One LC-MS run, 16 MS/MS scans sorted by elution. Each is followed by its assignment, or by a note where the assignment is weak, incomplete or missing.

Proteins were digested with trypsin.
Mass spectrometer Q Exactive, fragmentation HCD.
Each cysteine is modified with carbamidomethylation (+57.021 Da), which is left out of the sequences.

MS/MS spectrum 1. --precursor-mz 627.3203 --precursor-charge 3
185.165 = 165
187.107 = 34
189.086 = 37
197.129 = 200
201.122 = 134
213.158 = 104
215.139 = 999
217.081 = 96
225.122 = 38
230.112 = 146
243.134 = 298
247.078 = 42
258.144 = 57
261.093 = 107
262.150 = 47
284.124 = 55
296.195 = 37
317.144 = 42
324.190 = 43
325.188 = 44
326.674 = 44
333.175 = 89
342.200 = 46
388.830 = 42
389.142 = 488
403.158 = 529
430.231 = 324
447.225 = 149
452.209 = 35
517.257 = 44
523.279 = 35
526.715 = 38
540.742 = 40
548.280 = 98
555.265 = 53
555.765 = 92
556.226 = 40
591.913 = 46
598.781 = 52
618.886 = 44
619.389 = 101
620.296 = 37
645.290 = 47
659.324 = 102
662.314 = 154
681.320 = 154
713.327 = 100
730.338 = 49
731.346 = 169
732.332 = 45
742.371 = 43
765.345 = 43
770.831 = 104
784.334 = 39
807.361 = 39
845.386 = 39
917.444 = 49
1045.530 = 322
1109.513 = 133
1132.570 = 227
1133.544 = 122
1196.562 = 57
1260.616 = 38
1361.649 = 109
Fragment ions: -
Ranked matches: no confident match

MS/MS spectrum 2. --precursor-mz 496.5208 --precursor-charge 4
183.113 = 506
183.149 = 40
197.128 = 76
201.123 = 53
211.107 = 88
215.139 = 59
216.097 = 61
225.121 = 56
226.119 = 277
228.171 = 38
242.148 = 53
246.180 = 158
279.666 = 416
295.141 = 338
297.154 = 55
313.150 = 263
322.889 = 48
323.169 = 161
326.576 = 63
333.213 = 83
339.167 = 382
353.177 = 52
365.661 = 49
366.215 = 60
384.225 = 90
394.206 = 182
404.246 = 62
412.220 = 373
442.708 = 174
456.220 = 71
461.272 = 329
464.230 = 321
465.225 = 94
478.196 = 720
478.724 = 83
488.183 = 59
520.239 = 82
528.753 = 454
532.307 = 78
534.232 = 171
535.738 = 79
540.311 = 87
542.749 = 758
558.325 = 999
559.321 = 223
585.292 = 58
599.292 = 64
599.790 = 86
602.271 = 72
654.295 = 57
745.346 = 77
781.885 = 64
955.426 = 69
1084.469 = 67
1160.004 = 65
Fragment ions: 197.128: b2, 216.097: internal GAS, 226.119: internal PGA, 228.171: y2-H2O, 246.180: y2, 279.666: y6(2+), 313.150: internal PGAS, 333.213: y3, 404.246: y4, 412.220: internal PGASV, 461.272: y5, 540.311: y6-H2O, 558.325: y6
Ranked matches:
1. PVQM(ox)QQPGAELVKPGASVK via the M+3 peak [tentative]
2. PVQMQQP(ox)GAELVKPGASVK via the M+3 peak [speculative]
3. PVQM(ox)Q(deam)QPGAELVKPGASVK via the M+2 peak [speculative]
4. PVQM(ox)QQ(deam)PGAELVKPGASVK via the M+2 peak [speculative]

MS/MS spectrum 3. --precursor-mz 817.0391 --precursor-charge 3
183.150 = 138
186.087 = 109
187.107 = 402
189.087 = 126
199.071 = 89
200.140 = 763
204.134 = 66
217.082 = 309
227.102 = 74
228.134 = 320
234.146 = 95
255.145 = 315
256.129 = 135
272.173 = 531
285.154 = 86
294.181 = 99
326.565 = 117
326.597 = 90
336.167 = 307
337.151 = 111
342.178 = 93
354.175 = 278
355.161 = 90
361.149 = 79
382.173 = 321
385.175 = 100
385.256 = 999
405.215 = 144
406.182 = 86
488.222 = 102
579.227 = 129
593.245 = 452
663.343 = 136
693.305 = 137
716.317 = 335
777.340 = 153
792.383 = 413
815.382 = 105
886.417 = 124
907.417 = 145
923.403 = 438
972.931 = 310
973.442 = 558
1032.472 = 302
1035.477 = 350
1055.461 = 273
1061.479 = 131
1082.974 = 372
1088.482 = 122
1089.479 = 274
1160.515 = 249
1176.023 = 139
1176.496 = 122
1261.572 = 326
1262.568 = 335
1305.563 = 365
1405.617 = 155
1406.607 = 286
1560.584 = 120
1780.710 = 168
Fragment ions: 255.145: y2-NH3, 272.173: y2, 285.154: b3, 337.151: internal QPE-H2O, 342.178: b4, 355.161: internal QPE, 385.256: y3, 488.222: b5-NH3, 663.343: y5, 792.383: y6, 907.417: y7, 923.403: y15(2+), 972.931: y16(2+), 1035.477: y8, 1082.974: y18(2+), 1261.572: y10, 1262.568: y10 iso1
Ranked matches:
1. VGQGYVYEAAQPEQDEYDIPR with a sodium ion in place of a proton (+21.982 Da) (unlocalised) [good]

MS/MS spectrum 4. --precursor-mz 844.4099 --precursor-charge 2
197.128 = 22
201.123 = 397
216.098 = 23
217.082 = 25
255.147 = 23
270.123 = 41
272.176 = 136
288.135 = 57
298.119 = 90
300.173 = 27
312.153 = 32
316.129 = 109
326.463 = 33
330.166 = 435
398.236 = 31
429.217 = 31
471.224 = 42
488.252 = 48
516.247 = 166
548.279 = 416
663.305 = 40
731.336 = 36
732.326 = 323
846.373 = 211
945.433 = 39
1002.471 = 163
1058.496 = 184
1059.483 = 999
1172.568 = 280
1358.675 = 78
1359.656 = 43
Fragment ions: -
Ranked matches: unassigned

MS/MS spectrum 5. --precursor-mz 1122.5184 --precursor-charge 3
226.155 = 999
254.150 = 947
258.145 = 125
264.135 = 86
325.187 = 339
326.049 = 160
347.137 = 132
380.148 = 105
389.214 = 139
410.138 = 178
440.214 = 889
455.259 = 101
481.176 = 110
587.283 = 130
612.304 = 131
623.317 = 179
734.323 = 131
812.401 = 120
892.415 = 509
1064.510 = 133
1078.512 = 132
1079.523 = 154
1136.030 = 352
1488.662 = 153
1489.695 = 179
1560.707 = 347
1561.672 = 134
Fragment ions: 226.155: a2, 254.150: b2, 258.145: y2-NH3, 325.187: b3, 347.137: internal M(ox)AQ, 389.214: y3, 410.138: internal DFM(ox), 440.214: b4, 481.176: internal ADFM(ox), 587.283: b5, 623.317: y5, 734.323: b6, 892.415: y8, 1078.512: y10, 1079.523: y10 iso1, 1488.662: y14, 1560.707: b14-H2O
Ranked matches:
1. (+26)-NLADFM(ox)AQYPATNVEVAGHTDSVGPDAYNQK [tentative]

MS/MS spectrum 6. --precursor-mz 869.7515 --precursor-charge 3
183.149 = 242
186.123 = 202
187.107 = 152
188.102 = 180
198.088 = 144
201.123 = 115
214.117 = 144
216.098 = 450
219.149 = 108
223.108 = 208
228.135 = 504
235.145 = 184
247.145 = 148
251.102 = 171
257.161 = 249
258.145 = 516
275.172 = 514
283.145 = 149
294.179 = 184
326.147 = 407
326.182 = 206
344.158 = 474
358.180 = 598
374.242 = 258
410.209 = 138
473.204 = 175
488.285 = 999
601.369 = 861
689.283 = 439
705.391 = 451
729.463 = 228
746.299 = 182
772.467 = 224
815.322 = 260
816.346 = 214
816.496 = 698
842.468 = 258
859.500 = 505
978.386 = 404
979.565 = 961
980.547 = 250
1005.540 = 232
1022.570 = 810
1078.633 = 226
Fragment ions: 186.123: internal NV-CO, 188.102: a2, 198.088: b2-H2O, 214.117: internal NV, 216.098: b2, 219.149: internal FV-CO, 223.108: internal SY-CO, 228.135: internal LN, 247.145: internal FV, 251.102: internal SY, 257.161: y2-H2O, 258.145: y2-NH3, 275.172: y2, 326.147: b3-H2O, 344.158: b3, 358.180: internal PIM(ox), 374.242: y3, 410.209: internal YFV, 473.204: internal PIM(ox)D, 488.285: y4, 601.369: y5, 689.283: internal PIM(ox)DTD, 772.467: y6, 816.346: b7, 842.468: y7-NH3, 859.500: y7, 1005.540: y8-NH3, 1022.570: y8
Ranked matches:
1. NTQPIM(ox)DTDGSYFVYSK(carb)LNVQK [tentative]

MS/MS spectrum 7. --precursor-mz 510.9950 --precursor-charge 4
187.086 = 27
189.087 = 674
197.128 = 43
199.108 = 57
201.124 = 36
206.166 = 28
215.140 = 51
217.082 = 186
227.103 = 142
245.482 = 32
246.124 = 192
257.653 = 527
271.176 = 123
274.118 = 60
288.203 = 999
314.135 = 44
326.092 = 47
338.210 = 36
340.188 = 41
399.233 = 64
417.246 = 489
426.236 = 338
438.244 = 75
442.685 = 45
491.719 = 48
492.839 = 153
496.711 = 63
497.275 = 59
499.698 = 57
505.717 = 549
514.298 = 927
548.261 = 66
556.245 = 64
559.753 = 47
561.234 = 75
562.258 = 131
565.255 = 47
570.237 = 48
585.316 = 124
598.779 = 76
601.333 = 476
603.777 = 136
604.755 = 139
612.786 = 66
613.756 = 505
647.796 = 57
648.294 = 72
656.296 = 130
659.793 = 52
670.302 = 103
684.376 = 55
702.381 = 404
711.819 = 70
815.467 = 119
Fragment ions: 189.087: a2, 197.128: internal IT-H2O, 199.108: internal PE-CO, 215.140: internal IT, 217.082: b2, 227.103: internal PE, 246.124: internal SW-CO, 257.653: y4(2+), 271.176: y2-NH3, 274.118: internal SW, 288.203: y2, 314.135: internal SPE, 340.188: internal PEL, 399.233: y3-H2O, 417.246: y3, 497.275: y4-NH3, 499.698: b8(2+), 514.298: y4, 556.245: b9(2+), 598.779: y10(2+), 601.333: y5, 604.755: b10-H2O(2+), 613.756: b10(2+), 670.302: b11(2+), 684.376: y6-H2O, 702.381: y6, 711.819: b12-H2O(2+), 815.467: y7
Ranked matches:
1. SESWNLKDLDITSPELR plus a calcium ion in place of two protons (+37.947 Da), site not determined [good]

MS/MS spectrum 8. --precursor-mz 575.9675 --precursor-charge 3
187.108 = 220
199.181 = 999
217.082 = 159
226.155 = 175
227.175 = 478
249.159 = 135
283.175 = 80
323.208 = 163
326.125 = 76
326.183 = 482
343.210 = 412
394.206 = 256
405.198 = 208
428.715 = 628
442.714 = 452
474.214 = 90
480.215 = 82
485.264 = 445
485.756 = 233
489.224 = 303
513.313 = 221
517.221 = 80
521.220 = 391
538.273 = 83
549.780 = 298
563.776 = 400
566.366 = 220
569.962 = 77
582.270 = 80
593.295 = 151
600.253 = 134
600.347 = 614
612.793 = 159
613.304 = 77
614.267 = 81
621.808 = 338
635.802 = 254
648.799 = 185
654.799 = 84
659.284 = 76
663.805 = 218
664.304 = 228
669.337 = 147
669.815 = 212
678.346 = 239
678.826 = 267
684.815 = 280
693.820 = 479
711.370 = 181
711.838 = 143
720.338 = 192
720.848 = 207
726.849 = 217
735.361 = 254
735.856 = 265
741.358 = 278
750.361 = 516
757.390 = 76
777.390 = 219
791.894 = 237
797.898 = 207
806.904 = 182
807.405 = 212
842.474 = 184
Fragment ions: 199.181: a2, 227.175: b2, 326.183: y3-NH3, 343.210: y3, 489.224: y9-NH3(2+), 513.313: y5, 538.273: y15(3+), 569.962: prec-H2O(3+), 600.347: y6, 684.815: y13-H2O(2+), 693.820: y13(2+), 741.358: y14-H2O(2+), 750.361: y14(2+), 797.898: y15-H2O(2+), 806.904: y15(2+), 807.405: y15(2+) iso1
Ranked matches:
1. LLIYAASNLESGIPAR and a calcium ion in place of two protons (+37.947 Da), position not fixed by the fragments [tentative]

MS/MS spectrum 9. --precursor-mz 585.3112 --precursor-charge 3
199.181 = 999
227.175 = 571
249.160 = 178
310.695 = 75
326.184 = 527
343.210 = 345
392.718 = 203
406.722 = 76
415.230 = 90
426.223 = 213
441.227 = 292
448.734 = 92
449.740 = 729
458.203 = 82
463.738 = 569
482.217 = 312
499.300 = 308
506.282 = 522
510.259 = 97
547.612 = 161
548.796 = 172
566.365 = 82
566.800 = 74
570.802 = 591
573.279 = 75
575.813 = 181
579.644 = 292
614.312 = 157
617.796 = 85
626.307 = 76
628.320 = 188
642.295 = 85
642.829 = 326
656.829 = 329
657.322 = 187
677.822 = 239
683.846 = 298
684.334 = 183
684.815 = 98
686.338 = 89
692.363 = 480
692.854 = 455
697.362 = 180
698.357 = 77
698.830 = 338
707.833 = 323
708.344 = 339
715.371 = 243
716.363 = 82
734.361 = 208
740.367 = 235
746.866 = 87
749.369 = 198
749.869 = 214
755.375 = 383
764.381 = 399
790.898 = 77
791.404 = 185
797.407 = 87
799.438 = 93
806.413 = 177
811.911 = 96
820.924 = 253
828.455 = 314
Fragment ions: -
Ranked matches: unknown

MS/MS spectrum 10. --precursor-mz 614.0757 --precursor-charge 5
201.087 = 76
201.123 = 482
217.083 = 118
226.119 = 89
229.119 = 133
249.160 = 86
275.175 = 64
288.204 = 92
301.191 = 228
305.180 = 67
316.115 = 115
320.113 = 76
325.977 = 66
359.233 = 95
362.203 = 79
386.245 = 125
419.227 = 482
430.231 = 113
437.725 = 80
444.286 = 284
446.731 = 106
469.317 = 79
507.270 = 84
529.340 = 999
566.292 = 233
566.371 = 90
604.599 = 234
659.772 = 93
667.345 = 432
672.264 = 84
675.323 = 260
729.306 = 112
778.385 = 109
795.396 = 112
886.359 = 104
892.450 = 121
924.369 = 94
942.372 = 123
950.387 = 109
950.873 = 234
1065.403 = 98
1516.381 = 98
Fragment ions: 201.123: a2, 229.119: b2, 305.180: y3, 316.115: internal AED, 362.203: y4, 419.227: y5, 566.292: y6, 667.345: y7
Ranked matches:
1. VEAEDVGVYYCM(ox)QQREYPYTFGGGTK via the M+3 peak [speculative]
2. VEAEDVGVYYCM(ox)QQ(deam)REYPYTFGGGTK via the M+2 peak [speculative]
3. VEAEDVGVYYCM(ox)Q(deam)QREYPYTFGGGTK via the M+2 peak [speculative]

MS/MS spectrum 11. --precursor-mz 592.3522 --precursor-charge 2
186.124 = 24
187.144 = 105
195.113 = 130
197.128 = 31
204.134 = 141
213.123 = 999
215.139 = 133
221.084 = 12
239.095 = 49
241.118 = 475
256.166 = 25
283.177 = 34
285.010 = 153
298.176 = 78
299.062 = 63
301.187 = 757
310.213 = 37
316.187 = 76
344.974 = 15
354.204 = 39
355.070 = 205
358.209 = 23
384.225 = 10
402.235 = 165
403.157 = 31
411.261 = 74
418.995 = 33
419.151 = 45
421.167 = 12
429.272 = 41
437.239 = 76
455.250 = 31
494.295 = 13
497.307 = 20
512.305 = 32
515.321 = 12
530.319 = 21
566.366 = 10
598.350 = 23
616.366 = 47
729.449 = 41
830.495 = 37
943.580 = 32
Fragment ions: -
Ranked matches: unassigned

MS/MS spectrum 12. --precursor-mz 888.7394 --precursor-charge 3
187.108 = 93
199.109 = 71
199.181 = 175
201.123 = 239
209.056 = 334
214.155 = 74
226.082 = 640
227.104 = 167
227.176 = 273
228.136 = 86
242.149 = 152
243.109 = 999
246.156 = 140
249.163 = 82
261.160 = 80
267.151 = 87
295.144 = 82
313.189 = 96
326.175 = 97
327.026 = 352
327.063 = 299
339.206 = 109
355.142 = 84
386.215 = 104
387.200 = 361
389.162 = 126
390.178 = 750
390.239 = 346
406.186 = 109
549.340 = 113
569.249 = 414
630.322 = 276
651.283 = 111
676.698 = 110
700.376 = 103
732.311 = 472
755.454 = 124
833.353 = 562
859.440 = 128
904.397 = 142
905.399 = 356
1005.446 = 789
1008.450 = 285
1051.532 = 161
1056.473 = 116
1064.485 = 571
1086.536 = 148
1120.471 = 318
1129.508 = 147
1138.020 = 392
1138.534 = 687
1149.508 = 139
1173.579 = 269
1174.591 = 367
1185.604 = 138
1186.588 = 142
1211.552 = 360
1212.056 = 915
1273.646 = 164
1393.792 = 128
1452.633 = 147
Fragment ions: 187.108: internal SV, 201.123: internal VT, 214.155: internal LQ-CO, 226.082: b2-NH3, 228.136: internal LN, 242.149: internal LQ, 243.109: b2, 246.156: y2, 261.160: internal FL, 267.151: internal FF-CO, 295.144: internal FF, 389.162: y3-NH3, 390.178: b3, 406.186: y3, 569.249: y4, 732.311: y5, 833.353: y6, 904.397: y7, 1005.446: y8, 1064.485: y18(2+), 1120.471: y9, 1129.508: y19-NH3(2+), 1138.020: y19(2+), 1174.591: b10-NH3, 1211.552: y20(2+), 1212.056: y20(2+) iso1
Ranked matches:
1. NQFFLQLNSVTTEDTATYYCAR, carrying a sodium ion in place of a proton (+21.982 Da) at an undetermined site [good]

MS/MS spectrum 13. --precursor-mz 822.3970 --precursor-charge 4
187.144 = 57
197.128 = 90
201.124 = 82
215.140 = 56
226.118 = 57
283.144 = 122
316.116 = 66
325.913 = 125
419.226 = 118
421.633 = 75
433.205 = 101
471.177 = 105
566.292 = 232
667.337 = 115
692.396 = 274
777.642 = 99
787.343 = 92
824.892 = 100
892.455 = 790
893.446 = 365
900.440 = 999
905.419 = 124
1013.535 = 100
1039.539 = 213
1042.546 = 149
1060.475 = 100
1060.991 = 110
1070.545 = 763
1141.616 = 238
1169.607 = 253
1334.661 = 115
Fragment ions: 201.124: b2, 316.116: internal AED, 419.226: y5, 566.292: y6, 667.337: y7, 900.440: b8, 1013.535: b9, 1042.546: a10, 1070.545: b10, 1141.616: a11, 1169.607: b11
Ranked matches:
1. ISRVEAEDLGVYYCFQGSHFPYTFGGGTK via the M+1 peak [good]
Modifications: only the fixed ones | Monoisotopic mass: 3284.5237 Da

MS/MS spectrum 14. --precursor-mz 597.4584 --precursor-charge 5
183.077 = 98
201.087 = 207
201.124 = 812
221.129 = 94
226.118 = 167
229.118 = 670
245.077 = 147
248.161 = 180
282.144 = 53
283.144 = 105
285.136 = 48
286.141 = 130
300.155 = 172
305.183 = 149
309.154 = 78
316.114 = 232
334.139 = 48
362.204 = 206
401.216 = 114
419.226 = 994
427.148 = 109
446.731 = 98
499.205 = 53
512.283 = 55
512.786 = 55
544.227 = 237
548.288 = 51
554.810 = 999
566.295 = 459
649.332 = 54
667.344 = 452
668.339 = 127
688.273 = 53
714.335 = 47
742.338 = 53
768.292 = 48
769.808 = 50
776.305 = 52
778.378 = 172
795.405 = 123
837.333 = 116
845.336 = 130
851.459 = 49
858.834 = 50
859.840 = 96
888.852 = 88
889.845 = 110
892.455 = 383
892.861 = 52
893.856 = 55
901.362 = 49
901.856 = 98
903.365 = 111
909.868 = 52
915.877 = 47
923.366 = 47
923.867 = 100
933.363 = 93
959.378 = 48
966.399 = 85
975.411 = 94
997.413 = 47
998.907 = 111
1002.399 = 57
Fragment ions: 226.118: b2, 248.161: y2, 286.141: internal STP, 305.183: y3, 362.204: y4, 401.216: y5-H2O, 419.226: y5, 548.288: y6-H2O, 566.295: y6, 649.332: y7-H2O, 667.344: y7, 923.366: b14(2+), 923.867: b14(2+) iso1
Ranked matches:
1. QPEDFGSYYCQHFWSTPWTFGGGTK [good]
Modifications: only the fixed ones | Monoisotopic mass: 2982.2708 Da | Specificity: one end was not made by the enzyme

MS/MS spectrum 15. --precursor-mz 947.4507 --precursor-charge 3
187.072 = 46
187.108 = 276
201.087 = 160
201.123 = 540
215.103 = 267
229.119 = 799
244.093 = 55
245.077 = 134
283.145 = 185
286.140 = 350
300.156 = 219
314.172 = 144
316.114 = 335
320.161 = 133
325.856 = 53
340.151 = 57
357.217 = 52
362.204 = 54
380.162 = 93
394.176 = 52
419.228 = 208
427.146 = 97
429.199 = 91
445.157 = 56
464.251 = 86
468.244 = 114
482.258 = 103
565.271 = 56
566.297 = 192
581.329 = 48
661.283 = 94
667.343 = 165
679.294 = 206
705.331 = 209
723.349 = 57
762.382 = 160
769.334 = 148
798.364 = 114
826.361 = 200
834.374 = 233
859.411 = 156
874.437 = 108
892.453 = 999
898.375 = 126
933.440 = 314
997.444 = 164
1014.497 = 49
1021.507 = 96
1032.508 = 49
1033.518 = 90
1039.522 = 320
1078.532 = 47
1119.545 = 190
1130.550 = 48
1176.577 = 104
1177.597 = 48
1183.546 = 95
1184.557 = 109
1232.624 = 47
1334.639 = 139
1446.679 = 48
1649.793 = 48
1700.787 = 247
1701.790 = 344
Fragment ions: 201.087: b2, 316.114: b3, 362.204: y4, 419.228: y5, 429.199: b4, 566.297: y6, 667.343: y7
Ranked matches:
1. AEDLAVYYCQQYYSYPRTFGGGTK via the M+3 peak [good]
Modifications: only the fixed ones | Monoisotopic mass: 2836.2803 Da

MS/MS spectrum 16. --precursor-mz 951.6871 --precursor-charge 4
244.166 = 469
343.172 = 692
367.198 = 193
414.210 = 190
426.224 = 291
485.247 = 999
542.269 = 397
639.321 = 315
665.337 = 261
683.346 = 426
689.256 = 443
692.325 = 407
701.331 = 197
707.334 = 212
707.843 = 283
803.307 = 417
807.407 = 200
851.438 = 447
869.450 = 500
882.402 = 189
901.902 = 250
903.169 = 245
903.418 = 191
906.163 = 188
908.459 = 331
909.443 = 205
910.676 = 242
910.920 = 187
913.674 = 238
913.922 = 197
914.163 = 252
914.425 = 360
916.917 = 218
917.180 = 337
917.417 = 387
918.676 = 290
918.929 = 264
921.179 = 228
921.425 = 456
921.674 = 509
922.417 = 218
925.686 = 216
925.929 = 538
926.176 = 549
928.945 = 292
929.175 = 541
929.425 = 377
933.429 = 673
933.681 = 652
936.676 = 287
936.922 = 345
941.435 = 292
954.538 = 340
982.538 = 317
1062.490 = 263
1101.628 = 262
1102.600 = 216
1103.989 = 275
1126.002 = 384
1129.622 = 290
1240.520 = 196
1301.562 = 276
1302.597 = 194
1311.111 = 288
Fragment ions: -
Ranked matches: not identified